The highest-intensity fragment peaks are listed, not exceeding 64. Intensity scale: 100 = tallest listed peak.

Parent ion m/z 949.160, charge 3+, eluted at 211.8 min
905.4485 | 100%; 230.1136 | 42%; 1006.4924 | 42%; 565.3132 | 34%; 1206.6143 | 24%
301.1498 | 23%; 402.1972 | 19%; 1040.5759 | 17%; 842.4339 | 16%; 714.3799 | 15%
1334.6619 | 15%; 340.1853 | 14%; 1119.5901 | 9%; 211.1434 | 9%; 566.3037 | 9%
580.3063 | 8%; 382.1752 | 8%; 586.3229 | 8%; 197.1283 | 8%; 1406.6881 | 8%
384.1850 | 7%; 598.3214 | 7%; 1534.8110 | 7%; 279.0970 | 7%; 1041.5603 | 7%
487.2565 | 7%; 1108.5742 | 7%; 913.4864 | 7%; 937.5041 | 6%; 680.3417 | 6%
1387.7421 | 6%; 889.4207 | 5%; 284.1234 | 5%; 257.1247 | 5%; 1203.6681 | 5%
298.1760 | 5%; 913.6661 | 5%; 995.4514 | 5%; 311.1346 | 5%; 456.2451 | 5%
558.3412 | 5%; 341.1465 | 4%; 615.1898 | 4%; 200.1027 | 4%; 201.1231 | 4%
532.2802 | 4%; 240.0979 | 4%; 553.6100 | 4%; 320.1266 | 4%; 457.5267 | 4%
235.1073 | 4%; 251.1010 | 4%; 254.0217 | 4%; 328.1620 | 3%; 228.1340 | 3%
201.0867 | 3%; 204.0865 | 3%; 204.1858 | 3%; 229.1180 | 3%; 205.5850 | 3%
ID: TQATPVPLEFVQQAQSLTPQDYNLR picked at isotope +1
Posterior probability: 90%
Mods: none
Theoretical neutral mass: 2843.4454 Da
Intensity explained: 72%
Bonds covered: 12 of 24
Peak assignments: internal PV at 197.1283 | internal QA at 200.1027 | internal SL at 201.1231 | internal PL at 211.1434 | internal VQ at 228.1340 | b2+ at 230.1136 | internal DY-CO at 251.1010 | internal QQ at 257.1247 | internal DY at 279.0970 | b3-NH3+ at 284.1234 | internal TPV at 298.1760 | b3+ at 301.1498 | internal QQA at 328.1620 | internal PLE at 340.1853 | internal PQD at 341.1465 | b4-H2O+ at 384.1850 | b4+ at 402.1972 | internal PLEF at 487.2565 | y4+ at 565.3132 | b6-H2O+ at 580.3063 | internal PLEFV at 586.3229 | b6+ at 598.3214 | y5+ at 680.3417 | internal PLEFVQ at 714.3799 | y7+ at 905.4485 | b9+ at 937.5041 | y8+ at 1006.4924 | y9+ at 1119.5901 | y10+ at 1206.6143 | y11+ at 1334.6619

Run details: This one is from Homo sapiens. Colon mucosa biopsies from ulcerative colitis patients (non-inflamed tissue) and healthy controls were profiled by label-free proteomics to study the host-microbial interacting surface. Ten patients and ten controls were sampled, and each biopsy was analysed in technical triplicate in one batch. Sample conditions: material: colon mucosa biopsy (sigmoid); clinical group: ulcerative colitis (non-inflamed tissue); method: nanoLC C18, Q Exactive Plus, positive DDA, label-free. Method used for fragmentation: HCD.